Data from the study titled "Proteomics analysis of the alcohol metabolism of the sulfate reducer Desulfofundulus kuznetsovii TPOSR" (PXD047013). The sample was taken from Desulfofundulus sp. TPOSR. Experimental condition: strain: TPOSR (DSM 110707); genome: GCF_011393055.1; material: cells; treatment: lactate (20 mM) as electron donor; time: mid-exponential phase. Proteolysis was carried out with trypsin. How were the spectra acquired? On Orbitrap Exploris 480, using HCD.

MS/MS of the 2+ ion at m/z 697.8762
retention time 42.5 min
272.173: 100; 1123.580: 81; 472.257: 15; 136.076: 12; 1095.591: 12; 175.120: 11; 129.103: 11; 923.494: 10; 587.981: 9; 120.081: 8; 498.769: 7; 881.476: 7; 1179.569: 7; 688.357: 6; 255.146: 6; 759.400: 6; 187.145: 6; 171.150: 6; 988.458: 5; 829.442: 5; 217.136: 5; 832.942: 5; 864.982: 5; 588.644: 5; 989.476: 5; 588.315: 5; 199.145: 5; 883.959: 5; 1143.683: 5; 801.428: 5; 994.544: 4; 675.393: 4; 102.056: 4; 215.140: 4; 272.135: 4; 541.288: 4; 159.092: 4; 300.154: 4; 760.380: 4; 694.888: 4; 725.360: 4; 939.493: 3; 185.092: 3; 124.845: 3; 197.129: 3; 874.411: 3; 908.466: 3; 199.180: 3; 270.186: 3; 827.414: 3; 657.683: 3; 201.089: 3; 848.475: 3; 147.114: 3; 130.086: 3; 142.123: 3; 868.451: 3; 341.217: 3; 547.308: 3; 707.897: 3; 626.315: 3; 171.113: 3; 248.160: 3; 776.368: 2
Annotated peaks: immonium E (102.056), int VA (171.113), a2 (171.150), y1 (175.120), b2 (199.145), int AE (201.089), y2-NH3 (255.146), b3 (270.186), y2 (272.173), int VAE (300.154), y4 (472.257), y9^2+ (498.769), b6 (541.288), y8-NH3 (908.466), b9 (923.494), b10 (994.544), a11 (1095.591), b11 (1123.580), y11-NH3 (1179.569)
Peptide candidates:
* VVAEAARPEAEPR [almost certain]
Elemental formula: C59H99N19O20; Theoretical neutral mass: 1393.7314 Da; Mass error: +4.6 ppm; Explained intensity: 58%; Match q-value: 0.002; Protein match: Phosphoglycerate kinase (pgk, A0A1M6C497); Position in protein: 267-279; Termini: one end was not made by the enzyme; Residues whose order the peaks leave open: R7-E9